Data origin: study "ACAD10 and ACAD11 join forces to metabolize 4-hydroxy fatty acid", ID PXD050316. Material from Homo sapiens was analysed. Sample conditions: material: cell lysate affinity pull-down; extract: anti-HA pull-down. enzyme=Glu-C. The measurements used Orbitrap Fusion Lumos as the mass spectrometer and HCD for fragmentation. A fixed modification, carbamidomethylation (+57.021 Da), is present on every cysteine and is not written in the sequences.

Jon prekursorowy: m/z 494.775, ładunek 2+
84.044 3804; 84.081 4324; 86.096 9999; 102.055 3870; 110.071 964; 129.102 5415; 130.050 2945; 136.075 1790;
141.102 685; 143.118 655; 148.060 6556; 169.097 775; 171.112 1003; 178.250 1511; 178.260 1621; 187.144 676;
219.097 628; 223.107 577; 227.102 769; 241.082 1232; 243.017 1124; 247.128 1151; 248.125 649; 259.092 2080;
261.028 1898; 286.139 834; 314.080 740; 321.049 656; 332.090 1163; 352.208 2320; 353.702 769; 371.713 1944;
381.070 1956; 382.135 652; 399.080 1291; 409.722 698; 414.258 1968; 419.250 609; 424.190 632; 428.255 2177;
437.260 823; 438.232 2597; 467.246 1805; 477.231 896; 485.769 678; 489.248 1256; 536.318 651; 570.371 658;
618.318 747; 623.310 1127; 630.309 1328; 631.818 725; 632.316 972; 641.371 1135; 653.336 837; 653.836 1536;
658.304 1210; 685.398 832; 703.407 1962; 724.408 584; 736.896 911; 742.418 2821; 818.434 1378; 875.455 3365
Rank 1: LGDARKTLD
Confidence: 99%
PTMs: none
Formula: C41H73N13O15
Monoisotopic mass: 987.5349 Da
Intensity explained: 39%
Taxon: Homo sapiens
Observed mass: 987.535 Da
What each peak is:
84.044 3804 ?; 84.081 4324 Imm-K-NH3; 86.096 9999 Imm-L/I; 102.055 3870 ?; 110.071 964 ?; 129.102 5415 ?; 130.050 2945 ?; 136.075 1790 ?;
141.102 685 ?; 143.118 655 a2; 148.060 6556 ?; 169.097 775 ?; 171.112 1003 b2; 178.250 1511 ?; 178.260 1621 ?; 187.144 676 ?;
219.097 628 ?; 223.107 577 ?; 227.102 769 ?; 241.082 1232 ?; 243.017 1124 ?; 247.128 1151 y2; 248.125 649 ?; 259.092 2080 ?;
261.028 1898 ?; 286.139 834 b3; 314.080 740 ?; 321.049 656 ?; 332.090 1163 ?; 352.208 2320 y6^2; 353.702 769 ?; 371.713 1944 b7^2;
381.070 1956 ?; 382.135 652 ?; 399.080 1291 ?; 409.722 698 y7^2; 414.258 1968 ?; 419.250 609 b8-H2O^2; 424.190 632 ?; 428.255 2177 b8^2;
437.260 823 ?; 438.232 2597 y8^2; 467.246 1805 ?; 477.231 896 ?; 485.769 678 prec-H2O^2; 489.248 1256 ?; 536.318 651 ?; 570.371 658 ?;
618.318 747 ?; 623.310 1127 ?; 630.309 1328 ?; 631.818 725 ?; 632.316 972 ?; 641.371 1135 b6; 653.336 837 ?; 653.836 1536 ?;
658.304 1210 ?; 685.398 832 y6-H2O; 703.407 1962 y6; 724.408 584 b7-H2O; 736.896 911 ?; 742.418 2821 b7; 818.434 1378 y7; 875.455 3365 y8